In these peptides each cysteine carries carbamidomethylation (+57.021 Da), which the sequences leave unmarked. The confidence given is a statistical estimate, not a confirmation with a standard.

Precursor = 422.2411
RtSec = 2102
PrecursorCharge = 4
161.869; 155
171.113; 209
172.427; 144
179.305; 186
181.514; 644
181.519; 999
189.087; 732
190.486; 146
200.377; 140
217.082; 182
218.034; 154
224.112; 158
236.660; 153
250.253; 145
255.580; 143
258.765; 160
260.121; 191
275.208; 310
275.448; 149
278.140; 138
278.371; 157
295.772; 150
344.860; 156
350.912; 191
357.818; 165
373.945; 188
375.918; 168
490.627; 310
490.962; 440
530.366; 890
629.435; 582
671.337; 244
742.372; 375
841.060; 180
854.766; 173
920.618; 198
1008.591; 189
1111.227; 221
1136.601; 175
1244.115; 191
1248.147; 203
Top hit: DTGLKNEEAVVAALKK (prob. 90%)
Chemical formula: C73H128N20O25 | Calculated mass: 1684.9359 Da | Explained intensity: 32% | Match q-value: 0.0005 | Protein: cGMP-dependent protein kinase (CPKG1, Q695H0) | Residues: 536-551 | Protein's organism: Chlamydomonas reinhardtii | Measured neutral mass: 1684.935 Da | Order not shown by the fragments: D1-T2, G3-V10, A12-L14
Peak annotations: [(275.208, "y2"), (530.366, "y5"), (629.435, "y6"), (490.627, "y14^3"), (217.082, "b2"), (189.087, "a2"), (490.962, "y14^3 iso1")]

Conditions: The sample is from Chlamydomonas reinhardtii. Sample conditions: strain: CC-4422 (dhc1b-3, mt+); genotype: dhc1b-3 temperature-sensitive dynein-2 heavy chain mutant; material: cilia; treatment: 34 °C for 10 hours, in situ DSSO cross-linking; medium: Tris-acetate-phosphate (TAP); extract: DSSO cross-linked peptides, size exclusion chromatography fraction; fraction: SEC C4. The peptides result from digestion with trypsin. Data were collected on Orbitrap Eclipse.